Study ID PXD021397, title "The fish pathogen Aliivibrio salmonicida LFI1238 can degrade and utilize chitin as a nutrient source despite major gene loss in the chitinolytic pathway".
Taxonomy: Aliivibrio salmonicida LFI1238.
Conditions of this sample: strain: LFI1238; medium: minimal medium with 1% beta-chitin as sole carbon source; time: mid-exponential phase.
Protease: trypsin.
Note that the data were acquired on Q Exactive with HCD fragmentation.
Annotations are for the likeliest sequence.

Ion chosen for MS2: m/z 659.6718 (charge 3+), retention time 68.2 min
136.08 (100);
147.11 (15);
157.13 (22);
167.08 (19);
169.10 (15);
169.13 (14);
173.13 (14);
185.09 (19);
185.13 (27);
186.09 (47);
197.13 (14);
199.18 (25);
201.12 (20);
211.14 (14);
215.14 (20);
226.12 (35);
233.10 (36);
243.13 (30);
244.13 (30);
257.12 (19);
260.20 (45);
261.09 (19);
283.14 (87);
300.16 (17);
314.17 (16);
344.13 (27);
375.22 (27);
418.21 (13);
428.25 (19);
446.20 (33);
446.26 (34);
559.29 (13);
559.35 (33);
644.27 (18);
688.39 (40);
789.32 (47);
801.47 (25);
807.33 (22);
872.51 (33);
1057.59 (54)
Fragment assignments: 260.20 -> y2, 375.22 -> y3, 446.26 -> y4, 559.35 -> y5, 688.39 -> y6, 801.47 -> y7, 872.51 -> y8, 1057.59 -> y10, 261.09 -> b2, 644.27 -> b6, 807.33 -> b7, 428.25 -> y4-H2O, 344.13 -> b3-H2O, 789.32 -> b7-H2O, 233.10 -> a2, 157.13 -> int(AI-CO), 169.10 -> int(PA), 185.13 -> int(AI), 186.09 -> int(AN), 215.14 -> int(IE-CO), 243.13 -> int(IE), 244.13 -> int(DK), 257.12 -> int(GQA), 283.14 -> int(PAN), 300.16 -> int(LAD), 314.17 -> int(AIE), 446.20 -> int(PANY), 559.29 -> int(PANYI), 136.08 -> Y immonium
Ranked matches:
- EMTPANYIGQAIELADKL (almost certain, 99%)
Modified residues: none | Monoisotopic mass: 1975.9925 Da | Mass error: +0.6 ppm | Bonds covered: 11 of 17 | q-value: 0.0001 | Order taken from the database: E1-M2, T3-N6, G9-Q10, K17-L18